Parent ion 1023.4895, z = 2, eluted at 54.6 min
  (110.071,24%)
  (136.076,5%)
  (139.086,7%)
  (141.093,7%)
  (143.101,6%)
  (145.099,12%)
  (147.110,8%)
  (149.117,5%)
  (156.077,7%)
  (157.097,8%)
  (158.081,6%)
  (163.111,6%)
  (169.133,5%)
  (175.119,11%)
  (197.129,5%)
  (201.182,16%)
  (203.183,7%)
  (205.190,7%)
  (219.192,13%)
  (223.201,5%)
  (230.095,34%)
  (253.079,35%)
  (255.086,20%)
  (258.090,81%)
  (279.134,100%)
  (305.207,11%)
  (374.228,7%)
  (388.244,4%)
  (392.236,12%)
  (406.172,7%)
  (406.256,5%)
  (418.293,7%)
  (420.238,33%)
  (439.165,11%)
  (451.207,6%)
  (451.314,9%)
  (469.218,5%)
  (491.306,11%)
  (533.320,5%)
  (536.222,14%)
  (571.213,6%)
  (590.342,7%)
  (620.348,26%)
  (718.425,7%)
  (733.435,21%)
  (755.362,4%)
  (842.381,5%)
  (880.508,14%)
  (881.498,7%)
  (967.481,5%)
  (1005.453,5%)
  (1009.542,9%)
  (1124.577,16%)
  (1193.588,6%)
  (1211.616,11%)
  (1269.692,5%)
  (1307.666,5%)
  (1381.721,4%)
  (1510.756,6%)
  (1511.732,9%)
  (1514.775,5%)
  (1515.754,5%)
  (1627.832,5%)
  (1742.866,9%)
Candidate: (+304.21)-SVELFEDSLGEPC(+57.02)PY - 0.99
Formula: C84[13C]7H136N19[15N]O31S
Precursor mass error: +1.9 ppm
Share of listed intensity explained: 32%
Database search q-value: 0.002
Specificity: one end was not made by the enzyme
Peak identities: 279.134 y2 | 620.348 b3 | 733.435 b4 | 1124.577 b7 | 880.508 b5 | 536.222 y4 | 1211.616 b8 | 491.306 b2 | 439.165 y3 | 1009.542 b6 | 1510.756 b11 | 1193.588 b8-H2O | 136.076 imm. Y | 1381.721 b10

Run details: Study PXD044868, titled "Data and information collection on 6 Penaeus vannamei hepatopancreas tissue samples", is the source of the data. Source organism: Penaeus vannamei. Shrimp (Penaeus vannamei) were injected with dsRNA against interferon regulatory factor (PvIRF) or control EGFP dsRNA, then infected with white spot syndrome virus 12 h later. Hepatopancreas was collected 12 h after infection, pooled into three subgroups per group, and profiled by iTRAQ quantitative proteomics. Sample conditions: material: hepatopancreas; treatment: white spot syndrome virus infection; time: 12 h post infection. Digest: trypsin. Instrument: Q Exactive HF.